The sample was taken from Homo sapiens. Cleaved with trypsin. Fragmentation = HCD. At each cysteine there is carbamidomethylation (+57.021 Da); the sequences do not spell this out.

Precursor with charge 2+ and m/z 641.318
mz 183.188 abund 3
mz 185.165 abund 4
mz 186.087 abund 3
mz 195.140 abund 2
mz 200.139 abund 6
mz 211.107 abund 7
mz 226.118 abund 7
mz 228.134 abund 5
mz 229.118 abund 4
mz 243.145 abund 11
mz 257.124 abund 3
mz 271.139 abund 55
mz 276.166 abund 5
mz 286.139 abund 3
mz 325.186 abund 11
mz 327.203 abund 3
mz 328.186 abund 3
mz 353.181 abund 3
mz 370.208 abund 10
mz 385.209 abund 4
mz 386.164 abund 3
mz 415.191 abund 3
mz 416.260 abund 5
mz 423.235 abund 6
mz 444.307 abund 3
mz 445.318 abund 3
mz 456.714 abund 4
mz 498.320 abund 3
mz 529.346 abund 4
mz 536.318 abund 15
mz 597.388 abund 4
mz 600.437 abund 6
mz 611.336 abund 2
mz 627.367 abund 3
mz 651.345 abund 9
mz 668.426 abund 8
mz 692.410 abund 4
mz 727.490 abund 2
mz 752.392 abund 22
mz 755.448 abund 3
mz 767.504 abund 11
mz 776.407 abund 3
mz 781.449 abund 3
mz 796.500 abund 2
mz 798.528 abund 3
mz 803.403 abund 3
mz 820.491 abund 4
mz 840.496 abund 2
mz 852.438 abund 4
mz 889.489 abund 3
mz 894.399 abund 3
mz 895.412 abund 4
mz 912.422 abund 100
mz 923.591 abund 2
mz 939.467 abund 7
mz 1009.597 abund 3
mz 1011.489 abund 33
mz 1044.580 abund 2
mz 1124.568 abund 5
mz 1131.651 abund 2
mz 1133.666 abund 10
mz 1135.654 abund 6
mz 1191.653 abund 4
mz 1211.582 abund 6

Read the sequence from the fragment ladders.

The precursor is at m/z 641.318, its charge is 2+, and its neutral mass is 1280.621 Da.

y ladder, starting at 19.018 for water plus a proton, read from the C-terminus:
y2 276.166: +257.148 = tentatively E + K, or R + T, order unknown
y3 423.235: +147.069 = F
y4 536.318: +113.083 = L/I
y5 651.345: +115.027 = D
y6 752.392: +101.047 = T
y7 912.422: +160.030 = C(+57.02)
y8 1011.489: +99.067 = V
y9 1124.568: +113.079 = L/I
How far from the last y ion to MH+? 157.06 = N with the terminal +43.01

Reading the b ions from the N-terminus, with a proton (1.007) as the start:
b2 271.139: +270.132 = tentatively N + R, order unknown
b3 370.208: +99.069 = V

These singly charged ions give only part of the sequence: [Carbamyl]-NLVCTDLF{257.148}. L is written for L/I.

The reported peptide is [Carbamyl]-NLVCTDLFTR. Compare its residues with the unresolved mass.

The gap of 257.148 is TR, calculated 257.149.
Whole peptide: calculated 1280.618 Da, measured 1280.621.

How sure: very strong
Labelled peaks: 276.166 y2, 423.235 y3, 536.318 y4, 651.345 y5, 752.392 y6, 912.422 y7, 456.714 y7++, 1011.489 y8, 1124.568 y9, 271.139 b2, 370.208 b3, 353.181 b3-NH3, 243.145 a2, 229.118 int DL